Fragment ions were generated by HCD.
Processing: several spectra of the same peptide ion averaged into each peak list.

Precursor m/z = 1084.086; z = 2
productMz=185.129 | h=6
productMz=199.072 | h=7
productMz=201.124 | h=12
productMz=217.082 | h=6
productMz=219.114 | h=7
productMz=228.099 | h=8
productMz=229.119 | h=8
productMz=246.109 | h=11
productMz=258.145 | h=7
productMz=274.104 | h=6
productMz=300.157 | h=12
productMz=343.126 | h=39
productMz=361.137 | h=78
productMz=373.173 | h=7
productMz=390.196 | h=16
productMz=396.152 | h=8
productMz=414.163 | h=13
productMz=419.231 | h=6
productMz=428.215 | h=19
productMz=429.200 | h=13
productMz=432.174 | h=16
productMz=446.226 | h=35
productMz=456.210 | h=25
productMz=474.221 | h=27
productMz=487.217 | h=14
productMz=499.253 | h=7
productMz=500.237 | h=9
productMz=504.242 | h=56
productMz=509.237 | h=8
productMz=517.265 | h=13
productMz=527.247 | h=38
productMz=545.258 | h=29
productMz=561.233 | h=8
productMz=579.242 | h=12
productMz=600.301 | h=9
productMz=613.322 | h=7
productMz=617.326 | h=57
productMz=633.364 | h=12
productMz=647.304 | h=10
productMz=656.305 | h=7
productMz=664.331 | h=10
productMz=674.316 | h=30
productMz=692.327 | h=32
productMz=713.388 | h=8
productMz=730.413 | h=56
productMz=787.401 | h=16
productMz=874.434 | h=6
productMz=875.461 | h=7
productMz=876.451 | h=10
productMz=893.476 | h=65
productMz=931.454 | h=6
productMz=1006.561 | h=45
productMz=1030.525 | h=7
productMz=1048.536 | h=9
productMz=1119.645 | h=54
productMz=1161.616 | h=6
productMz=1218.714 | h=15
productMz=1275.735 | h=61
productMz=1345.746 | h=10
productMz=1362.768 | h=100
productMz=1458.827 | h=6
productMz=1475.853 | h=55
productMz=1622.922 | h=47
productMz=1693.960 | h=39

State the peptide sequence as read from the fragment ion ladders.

With m/z 1084.086 and charge 2+, the precursor has a neutral mass of 2166.157 Da.

y ladder from the C-terminus, baseline water + proton = 19.018:
y? 390.196: +371.178 = an open gap
y? 504.242: +114.046 = N
y? 617.326: +113.084 = L/I
y? 730.413: +113.087 = L/I
y? 893.476: +163.063 = Y
y? 1006.561: +113.085 = L/I
y? 1119.645: +113.084 = L/I
y? 1218.714: +99.069 = V
y? 1275.735: +57.021 = G
y? 1362.768: +87.033 = S
y? 1475.853: +113.085 = L/I
y? 1622.922: +147.069 = F
y? 1693.960: +71.038 = A
From the last y ion to the intact peptide (MH+): 473.20 = an open gap

b series (read from the N-terminus; start 1.007, a proton):
b? 246.109: +245.102 = possibly M + N
b? 361.137: +115.028 = D
b? 474.221: +113.084 = L/I
b? 545.258: +71.037 = A
b? 692.327: +147.069 = F
b? 1048.536: +356.209 = an open gap
b? 1161.616: +113.080 = L/I

These singly charged ions give only part of the sequence: [245.102 Da]DLAFLSGVLLYLLN[371.178 Da]. Read L as L or I.

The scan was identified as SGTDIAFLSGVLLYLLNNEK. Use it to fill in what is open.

245.102: SGT, 245.101 by calculation
371.178: NEK, 371.180 by calculation
Calculated mass 2166.157 Da; observed 2166.157 Da.

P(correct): 99%
Peak assignments: y12 (1362.768) | b4 (361.137) | y7 (893.476) | y11 (1275.735) | y5 (617.326) | y4 (504.242) | y6 (730.413) | y13 (1475.853) | y9 (1119.645) | y14 (1622.922) | y8 (1006.561) | b4-H2O (343.126) | y15 (1693.960) | b6-H2O (527.247) | a5 (446.226) | b7 (692.327) | b7-H2O (674.316) | b6 (545.258) | b5 (474.221) | b5-H2O (456.210) | y3 (390.196) | b8-H2O (787.401) | y10 (1218.714) | y4-NH3 (487.217) | a6 (517.265) | int. LS (201.124) | int. DIA (300.157) | b3 (246.109) | y12-NH3 (1345.746) | a7 (664.331) | y7-NH3 (876.451) | b11 (1048.536) | y5-NH3 (600.301) | y6-NH3 (713.388) | b3-H2O (228.099) | int. DI (229.119) | int. AF (219.114) | y3-NH3 (373.173) | y7-H2O (875.461) | b11-H2O (1030.525) | y2-H2O (258.145) | int. TD-H2O (199.072) | y13-NH3 (1458.827) | int. AFLS (419.231) | b10-H2O (931.454) | int. TD (217.082) | int. GTD (274.104) | int. IA (185.129) | b12 (1161.616) | b9-H2O (874.434)